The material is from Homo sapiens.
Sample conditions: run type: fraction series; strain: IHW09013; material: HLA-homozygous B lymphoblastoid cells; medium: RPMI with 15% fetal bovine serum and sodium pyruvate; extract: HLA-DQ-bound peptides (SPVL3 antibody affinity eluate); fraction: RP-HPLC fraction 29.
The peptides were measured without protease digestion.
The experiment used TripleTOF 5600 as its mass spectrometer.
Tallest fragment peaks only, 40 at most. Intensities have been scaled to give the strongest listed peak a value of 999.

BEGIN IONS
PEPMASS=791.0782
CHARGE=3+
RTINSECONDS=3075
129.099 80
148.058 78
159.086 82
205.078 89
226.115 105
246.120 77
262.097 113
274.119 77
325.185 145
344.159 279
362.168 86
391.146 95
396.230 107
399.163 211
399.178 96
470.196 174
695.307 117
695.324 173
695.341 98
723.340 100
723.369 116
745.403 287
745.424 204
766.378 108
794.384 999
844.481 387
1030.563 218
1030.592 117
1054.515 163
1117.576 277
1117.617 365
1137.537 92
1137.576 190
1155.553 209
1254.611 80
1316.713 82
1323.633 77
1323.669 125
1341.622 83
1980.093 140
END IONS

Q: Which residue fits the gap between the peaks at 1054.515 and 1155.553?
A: The observed gap, 101.038, agrees with the residue mass of threonine (T), 101.048.

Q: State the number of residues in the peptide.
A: It has 21 residues.

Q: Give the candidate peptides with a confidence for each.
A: APWDPQVPYTVSWVKLLEGGE
Confidence: confident

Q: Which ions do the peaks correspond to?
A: 148.058 = y1 | 205.078 = y2 | 262.097 = y3 | 391.146 = y4 | 745.403 = y7 | 844.481 = y8 | 1030.563 = y9 | 1117.576 = y10 | 470.196 = b4 | 695.307 = b6 | 794.384 = b7 | 1054.515 = b9 | 1155.553 = b10 | 1254.611 = b11 | 1341.622 = b12 | 1137.537 = b10-H2O | 1323.633 = b12-H2O | 766.378 = a7 | 226.115 = internal PQ | 246.120 = internal SW-CO | 274.119 = internal SW | 325.185 = internal PQV | 344.159 = internal PYT-H2O | 362.168 = internal PYT | 399.163 = internal PWD | 723.340 = internal PWDPQV

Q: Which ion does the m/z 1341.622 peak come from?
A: m/z: 1341.622 | Ion: b12 | Description: the first 12 residues (APWDPQVPYTVS), charge 1+

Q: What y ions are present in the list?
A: y1, y2, y3, y4, y7, y8, y9 and y10.

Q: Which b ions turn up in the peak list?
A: b4, b6, b7, b9, b10, b11 and b12.

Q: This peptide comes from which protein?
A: CD83 antigen (CD83, Q01151), residues 37 to 57.